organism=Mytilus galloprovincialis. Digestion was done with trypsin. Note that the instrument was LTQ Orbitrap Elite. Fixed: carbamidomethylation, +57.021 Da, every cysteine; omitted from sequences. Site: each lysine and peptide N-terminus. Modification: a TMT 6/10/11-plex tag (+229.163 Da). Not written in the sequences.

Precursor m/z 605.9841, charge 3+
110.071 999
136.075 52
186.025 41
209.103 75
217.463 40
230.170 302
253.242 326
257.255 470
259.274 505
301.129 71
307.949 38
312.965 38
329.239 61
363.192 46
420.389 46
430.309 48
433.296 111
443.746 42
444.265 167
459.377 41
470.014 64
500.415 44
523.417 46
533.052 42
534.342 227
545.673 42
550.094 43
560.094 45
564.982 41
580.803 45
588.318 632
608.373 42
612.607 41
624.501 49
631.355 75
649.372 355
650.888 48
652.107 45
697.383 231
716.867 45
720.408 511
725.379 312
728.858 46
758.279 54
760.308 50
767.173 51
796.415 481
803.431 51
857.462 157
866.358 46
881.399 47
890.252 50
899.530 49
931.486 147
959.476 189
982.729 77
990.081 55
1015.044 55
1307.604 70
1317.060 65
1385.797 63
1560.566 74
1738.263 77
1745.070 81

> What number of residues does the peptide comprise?
Its length is 13 residues.

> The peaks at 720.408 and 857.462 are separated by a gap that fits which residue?
The peaks are 137.054 apart, matching histidine (H) with residue mass 137.059.

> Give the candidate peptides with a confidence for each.
VN(deam)SGHAYHADTGK
ID confidence: 0.99
Lower-ranked matches: none in contention

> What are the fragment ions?
- imm H, 110.071
- imm Y, 136.075
- internal HA, 209.103
- cleaved tag, 230.170
- internal YH, 301.129
- b1, 329.239
- b5 2+, 363.192
- y2, 433.296
- b2, 444.265
- y3, 534.342
- b4, 588.318
- y4-H2O, 631.355
- y4, 649.372
- a5, 697.383
- y5, 720.408
- b5, 725.379
- b6, 796.415
- y6, 857.462
- a7, 931.486
- b7, 959.476

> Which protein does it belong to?
C1q domain-containing protein (MGAL_10B028338, A0A8B6BQU4), residues 133 to 145 (shared; other genes: 3).

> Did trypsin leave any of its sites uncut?
No missed sites.

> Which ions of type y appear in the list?
y2, y3, y4, y5 and y6.

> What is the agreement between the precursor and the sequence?
The error is -0.7 ppm, given a calculated m/z of 605.9845.